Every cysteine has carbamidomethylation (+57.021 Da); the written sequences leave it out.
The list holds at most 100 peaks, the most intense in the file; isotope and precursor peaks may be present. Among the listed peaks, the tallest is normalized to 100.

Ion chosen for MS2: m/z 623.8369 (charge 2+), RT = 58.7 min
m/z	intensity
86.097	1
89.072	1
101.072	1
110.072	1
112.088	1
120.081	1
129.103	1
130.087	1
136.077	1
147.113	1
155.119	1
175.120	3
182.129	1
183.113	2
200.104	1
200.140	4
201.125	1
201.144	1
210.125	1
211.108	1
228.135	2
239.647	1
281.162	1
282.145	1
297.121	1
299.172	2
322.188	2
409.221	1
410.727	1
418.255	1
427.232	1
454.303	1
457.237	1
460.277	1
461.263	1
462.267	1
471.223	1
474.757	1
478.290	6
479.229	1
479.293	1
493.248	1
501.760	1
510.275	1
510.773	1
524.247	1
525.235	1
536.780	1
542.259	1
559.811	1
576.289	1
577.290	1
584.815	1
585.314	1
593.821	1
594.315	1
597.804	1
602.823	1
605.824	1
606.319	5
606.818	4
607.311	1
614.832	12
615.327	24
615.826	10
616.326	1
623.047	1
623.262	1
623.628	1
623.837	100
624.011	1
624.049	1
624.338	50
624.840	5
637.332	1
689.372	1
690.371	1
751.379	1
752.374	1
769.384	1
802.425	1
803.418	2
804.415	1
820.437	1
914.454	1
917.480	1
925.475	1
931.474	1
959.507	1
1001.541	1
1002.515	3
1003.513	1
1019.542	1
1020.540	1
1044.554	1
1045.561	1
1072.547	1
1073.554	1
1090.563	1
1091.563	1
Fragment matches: 175.120 is y1, 322.188 is y2, 478.290 is y3, 820.437 is y6, 410.727 is y6++, 474.757 is y7++, 1019.542 is y8, 510.275 is y8++, 559.811 is y9++, 228.135 is b2, 299.172 is b3, 427.232 is b4, 769.384 is b7, 1072.547 is b9, 536.780 is b9++, 460.277 is y3-H2O, 461.263 is y3-NH3, 576.289 is y4-NH3, 689.372 is y5-NH3, 802.425 is y6-H2O, 803.418 is y6-NH3, 931.474 is y7-NH3, 1001.541 is y8-H2O, 1002.515 is y8-NH3, 501.760 is y8-NH3++, 210.125 is b2-H2O, 211.108 is b2-NH3, 281.162 is b3-H2O, 282.145 is b3-NH3, 409.221 is b4-H2O, 524.247 is b5-NH3, 637.332 is b6-NH3, 751.379 is b7-H2O, 101.072 is a1, 200.140 is a2, 614.832 is p-H2O++, 615.327 is p-NH3++, 623.837 is p++, 200.104 is internal AQ, 471.223 is internal QNLD, 86.097 is immonium L/I, 112.088 is immonium R-NH3, 120.081 is immonium F, 201.144 is a2 isotope, 462.267 is y3-NH3 isotope, 479.293 is y3 isotope, 510.773 is y8++ isotope, 577.290 is y4-NH3 isotope, 615.826 is p-NH3++ isotope, 616.326 is p-NH3++ 2nd isotope, 624.338 is p++ isotope, 624.840 is p++ 2nd isotope, 690.371 is y5-NH3 isotope, 804.415 is y6-NH3 isotope, 1003.513 is y8-NH3 isotope, 1020.540 is y8 isotope, 1073.554 is b9 isotope
Top candidate: QVAQNLDRFR (prob. 0.99)
Modifications: none; Formula: C53H87N19O16; Monoisotopic mass: 1245.6578 Da; Explained intensity: 89%; Bonds covered: 7 of 9; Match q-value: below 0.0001

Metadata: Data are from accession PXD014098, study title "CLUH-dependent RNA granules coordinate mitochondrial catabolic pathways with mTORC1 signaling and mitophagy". The biological source of the sample is Mus musculus. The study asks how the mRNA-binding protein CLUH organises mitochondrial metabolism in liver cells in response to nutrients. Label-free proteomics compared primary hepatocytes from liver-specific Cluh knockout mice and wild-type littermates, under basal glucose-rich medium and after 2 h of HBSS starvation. Experimental condition: material: primary hepatocytes; genotype: liver-specific Cluh knockout. Protein cleavage by trypsin. Acquisition details: instrument Q Exactive, fragmentation HCD.